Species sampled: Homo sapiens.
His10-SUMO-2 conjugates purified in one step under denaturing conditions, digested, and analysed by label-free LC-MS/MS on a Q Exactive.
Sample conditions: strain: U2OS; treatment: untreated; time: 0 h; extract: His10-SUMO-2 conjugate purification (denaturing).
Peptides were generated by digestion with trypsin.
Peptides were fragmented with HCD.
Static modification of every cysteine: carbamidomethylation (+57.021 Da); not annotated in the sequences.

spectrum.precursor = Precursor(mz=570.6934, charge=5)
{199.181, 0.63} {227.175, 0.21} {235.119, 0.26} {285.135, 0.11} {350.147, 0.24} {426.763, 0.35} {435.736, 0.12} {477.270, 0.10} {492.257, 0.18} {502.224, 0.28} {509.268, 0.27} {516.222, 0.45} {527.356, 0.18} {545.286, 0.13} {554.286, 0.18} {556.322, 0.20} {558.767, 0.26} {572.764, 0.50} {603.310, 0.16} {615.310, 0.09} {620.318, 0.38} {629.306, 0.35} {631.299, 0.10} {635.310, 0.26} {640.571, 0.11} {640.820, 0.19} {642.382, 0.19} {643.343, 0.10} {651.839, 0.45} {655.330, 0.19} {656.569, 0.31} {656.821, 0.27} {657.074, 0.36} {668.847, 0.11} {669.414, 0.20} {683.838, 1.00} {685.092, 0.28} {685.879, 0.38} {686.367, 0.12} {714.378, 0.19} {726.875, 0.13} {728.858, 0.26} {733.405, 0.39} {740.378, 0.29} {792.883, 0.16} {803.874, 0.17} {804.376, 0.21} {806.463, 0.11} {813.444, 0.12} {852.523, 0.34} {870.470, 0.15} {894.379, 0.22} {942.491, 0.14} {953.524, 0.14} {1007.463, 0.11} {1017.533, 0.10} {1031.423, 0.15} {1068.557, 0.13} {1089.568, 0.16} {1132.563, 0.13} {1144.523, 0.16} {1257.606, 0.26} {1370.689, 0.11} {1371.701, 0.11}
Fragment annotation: 492.26 y4; 620.32 y5; 733.41 y6; 870.47 y7; 435.74 y7 2+; 1017.53 y8; 509.27 y8 2+; 1132.56 y9; 635.31 y10 2+; 683.84 y11 2+; 740.38 y12 2+; 227.18 b2; 1257.61 b10; 629.31 b10 2+; 1370.69 b11; 556.32 y5-CH4SO; 806.46 y7-CH4SO; 477.27 y8-CH4SO 2+; 1068.56 y9-CH4SO; 603.31 y10-CH4SO 2+; 651.84 y11-CH4SO 2+; 942.49 b8-H2O; 199.18 a2; 350.15 internal PHD; 1371.70 b11 isotope
Possible peptides:
1) ILTEFREACHIIPHDFHLQAM[Oxidation]VR 99%
Elemental formula: C127H197N37O34S2; Precursor error: +1.4 ppm; Protein match: Chromodomain-helicase-DNA-binding protein 8 (CHD8, Q9HCK8); Position in protein: 1108-1130; Protein's organism: Homo sapiens; Stretches of unproven order: T3-H10, A20-R23